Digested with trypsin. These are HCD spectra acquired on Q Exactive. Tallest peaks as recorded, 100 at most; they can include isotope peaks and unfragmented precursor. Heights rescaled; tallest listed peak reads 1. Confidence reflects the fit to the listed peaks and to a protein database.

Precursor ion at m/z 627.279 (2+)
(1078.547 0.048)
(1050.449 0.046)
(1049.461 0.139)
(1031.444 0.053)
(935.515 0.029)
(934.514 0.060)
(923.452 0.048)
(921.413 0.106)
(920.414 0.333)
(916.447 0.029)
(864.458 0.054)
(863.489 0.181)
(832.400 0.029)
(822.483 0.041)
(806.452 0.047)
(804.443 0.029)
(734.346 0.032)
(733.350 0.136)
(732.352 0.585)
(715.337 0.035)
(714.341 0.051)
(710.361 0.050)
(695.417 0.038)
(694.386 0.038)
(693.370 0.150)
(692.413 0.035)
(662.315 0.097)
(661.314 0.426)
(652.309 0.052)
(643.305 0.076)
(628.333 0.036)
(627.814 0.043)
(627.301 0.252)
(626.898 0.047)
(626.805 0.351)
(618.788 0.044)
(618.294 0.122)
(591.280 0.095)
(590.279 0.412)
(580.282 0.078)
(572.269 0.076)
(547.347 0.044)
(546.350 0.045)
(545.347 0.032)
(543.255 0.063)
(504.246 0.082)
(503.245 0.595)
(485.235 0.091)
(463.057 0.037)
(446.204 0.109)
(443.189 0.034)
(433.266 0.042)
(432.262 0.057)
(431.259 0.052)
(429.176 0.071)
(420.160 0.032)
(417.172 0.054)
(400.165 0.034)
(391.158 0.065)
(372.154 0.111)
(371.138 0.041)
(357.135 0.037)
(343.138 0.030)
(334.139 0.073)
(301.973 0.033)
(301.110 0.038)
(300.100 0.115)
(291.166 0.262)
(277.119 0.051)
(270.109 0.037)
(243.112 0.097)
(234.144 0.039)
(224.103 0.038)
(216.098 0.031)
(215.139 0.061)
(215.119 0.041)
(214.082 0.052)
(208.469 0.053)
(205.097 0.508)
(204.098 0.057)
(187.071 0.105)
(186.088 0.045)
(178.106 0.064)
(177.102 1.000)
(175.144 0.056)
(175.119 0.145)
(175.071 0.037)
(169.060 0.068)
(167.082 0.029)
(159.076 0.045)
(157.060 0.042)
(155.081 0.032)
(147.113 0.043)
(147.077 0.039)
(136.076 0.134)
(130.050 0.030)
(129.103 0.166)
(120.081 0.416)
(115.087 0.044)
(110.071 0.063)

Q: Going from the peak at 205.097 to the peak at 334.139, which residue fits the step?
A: Observed difference: 129.042. Matching residue: glutamate (E). Residue mass: 129.043.

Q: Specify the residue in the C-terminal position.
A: Lysine, i.e. K.

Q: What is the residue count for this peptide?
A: 13 residues long.

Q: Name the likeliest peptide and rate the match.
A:
* GFEGMAASPDGSK 99%

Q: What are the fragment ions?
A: y(1) 147.113 | y(2) 234.144 | y(3) 291.166 | y(5) 503.245 | y(6) 590.279 | y(7) 661.314 | y(8) 732.352 | y(10) 920.414 | y(11) 1049.461 | b(2) 205.097 | b(3) 334.139 | b(4) 391.158 | y(1)-H2O 129.103 | y(5)-H2O 485.235 | y(6)-H2O 572.269 | y(7)-H2O 643.305 | y(8)-H2O 714.341 | y(11)-H2O 1031.444 | a(2) 177.102 | int. AS 159.076 | int. EG-H2O 169.060 | int. EG 187.071 | int. PDG 270.109 | int. FE 277.119 | immonium F 120.081 | a(2) M+1 178.106 | y(5) M+1 504.246 | y(6) M+1 591.280 | y(7) M+1 662.315 | y(8) M+1 733.350 | y(10) M+1 921.413